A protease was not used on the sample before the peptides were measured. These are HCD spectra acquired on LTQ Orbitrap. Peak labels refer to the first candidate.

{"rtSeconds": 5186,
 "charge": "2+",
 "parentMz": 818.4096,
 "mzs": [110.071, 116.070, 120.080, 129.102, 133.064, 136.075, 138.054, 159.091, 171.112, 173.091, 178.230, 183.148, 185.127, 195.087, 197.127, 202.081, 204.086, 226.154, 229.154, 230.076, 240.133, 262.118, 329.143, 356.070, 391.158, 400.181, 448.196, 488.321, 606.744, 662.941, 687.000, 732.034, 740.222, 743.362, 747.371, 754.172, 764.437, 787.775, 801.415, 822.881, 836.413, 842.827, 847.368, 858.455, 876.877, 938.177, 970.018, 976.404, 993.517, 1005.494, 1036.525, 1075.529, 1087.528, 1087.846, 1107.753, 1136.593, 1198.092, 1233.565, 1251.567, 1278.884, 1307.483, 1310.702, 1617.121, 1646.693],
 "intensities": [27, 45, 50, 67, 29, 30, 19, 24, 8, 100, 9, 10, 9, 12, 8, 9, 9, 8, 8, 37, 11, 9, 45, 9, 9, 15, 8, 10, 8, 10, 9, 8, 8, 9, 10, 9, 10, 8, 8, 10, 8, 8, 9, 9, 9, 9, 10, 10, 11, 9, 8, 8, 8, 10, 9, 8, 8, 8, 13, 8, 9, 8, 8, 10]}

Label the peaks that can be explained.
116.070: y1, 173.091: y2, 230.076: b2, 329.143: b3, 400.181: b4, 847.368: b7, 976.404: b8, 1251.567: b10, 1233.565: b10-H2O, 202.081: a2, 391.158: int(NFE), 448.196: int(WNF), 488.321: int(KFLV), 120.080: immonium F, 159.091: immonium W

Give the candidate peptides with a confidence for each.
NDVAWNFEKFLVGP (confidence 0.99)

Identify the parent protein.
Glutathione peroxidase 1 (GPX1, P07203), residues 158 to 171.

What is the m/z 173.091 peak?
The identity of the m/z 173.091 peak is y2: the last 2 residues (GP), charge 1+.

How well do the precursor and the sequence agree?
The m/z should be 818.4119 in theory, so the error is -2.8 ppm.

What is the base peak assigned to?
m/z 173.091 is assigned as y2, that is, the last 2 residues (GP), charge 1+.